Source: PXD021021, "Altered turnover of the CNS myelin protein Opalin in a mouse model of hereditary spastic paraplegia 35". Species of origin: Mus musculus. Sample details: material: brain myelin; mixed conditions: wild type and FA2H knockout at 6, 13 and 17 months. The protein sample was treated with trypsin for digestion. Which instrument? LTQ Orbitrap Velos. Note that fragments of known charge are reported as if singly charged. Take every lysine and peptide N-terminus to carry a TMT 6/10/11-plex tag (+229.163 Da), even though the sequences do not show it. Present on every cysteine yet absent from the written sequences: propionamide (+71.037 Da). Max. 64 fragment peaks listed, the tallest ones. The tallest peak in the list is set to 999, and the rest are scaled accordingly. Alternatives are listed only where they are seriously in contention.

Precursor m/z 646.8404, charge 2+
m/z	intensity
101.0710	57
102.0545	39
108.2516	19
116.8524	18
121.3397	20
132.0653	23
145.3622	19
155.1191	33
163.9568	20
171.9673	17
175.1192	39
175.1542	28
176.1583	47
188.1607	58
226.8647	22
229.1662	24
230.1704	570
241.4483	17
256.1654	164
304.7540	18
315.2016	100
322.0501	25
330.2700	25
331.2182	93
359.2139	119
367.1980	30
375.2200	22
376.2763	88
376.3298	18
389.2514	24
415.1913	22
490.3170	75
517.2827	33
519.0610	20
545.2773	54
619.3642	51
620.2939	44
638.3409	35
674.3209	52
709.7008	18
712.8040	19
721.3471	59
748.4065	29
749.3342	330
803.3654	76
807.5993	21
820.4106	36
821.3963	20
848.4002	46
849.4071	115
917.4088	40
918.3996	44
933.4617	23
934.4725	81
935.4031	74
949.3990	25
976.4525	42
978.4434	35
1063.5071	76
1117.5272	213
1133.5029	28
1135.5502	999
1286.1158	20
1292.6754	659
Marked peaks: p = 1292.6754, whole tag = 230.1704, b1 = 359.2139, a1 = 331.2182, y1 = 376.2763, y6 = 934.4725, b5 = 803.3654, y2 = 490.3170, b3 = 545.2773, b4 = 674.3209, y3 = 619.3642, b6 = 917.4088, imm(E) = 102.0545, a3 = 517.2827, y4 = 748.4065
Possible identities:
* EGEEENK, probability 50%